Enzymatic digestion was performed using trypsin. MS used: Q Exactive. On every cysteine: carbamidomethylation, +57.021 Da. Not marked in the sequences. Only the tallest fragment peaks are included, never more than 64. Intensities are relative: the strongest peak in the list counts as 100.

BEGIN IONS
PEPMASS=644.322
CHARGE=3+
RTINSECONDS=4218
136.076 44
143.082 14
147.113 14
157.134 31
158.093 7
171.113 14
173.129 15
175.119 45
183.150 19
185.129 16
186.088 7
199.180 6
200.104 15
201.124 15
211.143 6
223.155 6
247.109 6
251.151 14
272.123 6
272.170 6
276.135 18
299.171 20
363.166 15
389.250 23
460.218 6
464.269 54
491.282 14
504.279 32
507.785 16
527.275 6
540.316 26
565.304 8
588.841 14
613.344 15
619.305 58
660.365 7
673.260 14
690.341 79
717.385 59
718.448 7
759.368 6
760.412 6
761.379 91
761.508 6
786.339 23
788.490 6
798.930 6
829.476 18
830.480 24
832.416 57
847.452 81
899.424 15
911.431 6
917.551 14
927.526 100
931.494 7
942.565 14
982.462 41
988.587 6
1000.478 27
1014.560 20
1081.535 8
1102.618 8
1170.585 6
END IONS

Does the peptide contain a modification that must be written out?
None.

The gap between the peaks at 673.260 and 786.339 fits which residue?
The spacing comes out at 113.079. That corresponds to leucine or isoleucine (L/I), residue mass 113.084.

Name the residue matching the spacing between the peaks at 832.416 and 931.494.
Peak-to-peak difference 99.078; matches valine (V), residue mass 99.068.

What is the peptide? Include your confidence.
{"AGYDEHILTVAAADDTLR": "very strong"}

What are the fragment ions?
175.119	y1
389.250	y3
504.279	y4
619.305	y5
690.341	y6
761.379	y7
832.416	y8
931.494	y9
673.260	b6
786.339	b7
899.424	b8
1000.478	b9
1170.585	b11
158.093	y1-NH3
982.462	b9-H2O
1081.535	b10-H2O
143.082	int(AA)
171.113	int(VA)
173.129	int(TV-CO)
201.124	int(TV)
223.155	int(HI-CO)
251.151	int(HI)
136.076	Imm-Y

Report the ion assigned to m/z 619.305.
You are looking at y5 at m/z 619.305, which corresponds to the last 5 residues (DDTLR), charge 1+.

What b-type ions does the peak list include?
b6, b7, b8, b9 and b11.